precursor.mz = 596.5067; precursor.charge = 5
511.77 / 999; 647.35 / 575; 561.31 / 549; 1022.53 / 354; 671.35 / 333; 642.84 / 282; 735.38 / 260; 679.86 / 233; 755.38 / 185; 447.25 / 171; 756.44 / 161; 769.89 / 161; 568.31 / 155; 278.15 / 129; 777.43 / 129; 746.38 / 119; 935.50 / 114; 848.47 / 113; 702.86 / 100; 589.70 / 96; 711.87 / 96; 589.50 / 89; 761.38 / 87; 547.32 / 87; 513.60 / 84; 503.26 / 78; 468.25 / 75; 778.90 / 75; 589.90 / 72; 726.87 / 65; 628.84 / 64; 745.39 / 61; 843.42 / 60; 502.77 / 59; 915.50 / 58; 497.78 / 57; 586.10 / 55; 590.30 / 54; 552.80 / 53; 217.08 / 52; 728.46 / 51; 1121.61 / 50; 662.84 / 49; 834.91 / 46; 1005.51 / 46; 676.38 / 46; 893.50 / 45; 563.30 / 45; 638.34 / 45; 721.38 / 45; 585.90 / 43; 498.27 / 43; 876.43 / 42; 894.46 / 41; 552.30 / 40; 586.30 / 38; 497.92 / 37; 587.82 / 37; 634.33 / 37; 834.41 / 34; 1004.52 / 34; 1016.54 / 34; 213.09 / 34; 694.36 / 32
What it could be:
- QRTGLSIHEVYGQSETGISSATLREMK, 98%
Modified residues: none; Elemental formula: C125H208N38O44S; Calculated monoisotopic mass: 2977.4927 Da; Intensity explained: 81%; Protein match: Acyl-coenzyme A synthetase ACSM1, mitochondrial (Acsm1, Q91VA0); Order taken from the database: Q1-I7, T16-G17, I18-S19, R24-E25, M26-K27
Peaks accounted for:
- 278.15: y(2)
- 563.30: y(4)
- 676.38: y(5)
- 777.43: y(6)
- 848.47: y(7)
- 935.50: y(8)
- 468.25: y(8)++
- 568.31: y(10)++
- 647.35: y(12)++
- 711.87: y(13)++
- 755.38: y(14)++
- 756.44: b(7)
- 893.50: b(8)
- 447.25: b(8)++
- 1022.53: b(9)
- 511.77: b(9)++
- 1121.61: b(10)
- 561.31: b(10)++
- 642.84: b(11)++
- 671.35: b(12)++
- 735.38: b(13)++
- 778.90: b(14)++
- 843.42: b(15)++
- 587.82: y(11)-H2O++
- 638.34: y(12)-H2O++
- 702.86: y(13)-H2O++
- 746.38: y(14)-H2O++
- 1004.52: b(9)-H2O
- 1005.51: b(9)-NH3
- 502.77: b(9)-H2O++
- 503.26: b(9)-NH3++
- 552.30: b(10)-H2O++
- 552.80: b(10)-NH3++
- 634.33: b(11)-NH3++
- 662.84: b(12)-NH3++
- 726.87: b(13)-NH3++
- 769.89: b(14)-H2O++
- 834.41: b(15)-H2O++
- 834.91: b(15)-NH3++
- 745.39: precursor++++
- 217.08: int SE

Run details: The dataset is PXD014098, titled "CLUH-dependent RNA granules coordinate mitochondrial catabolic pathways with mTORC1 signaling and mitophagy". Sample: Mus musculus. Conditions of this sample: material: primary hepatocytes; genotype: liver-specific Cluh knockout. The peptides result from digestion with trypsin. Run on Q Exactive, fragmented with HCD.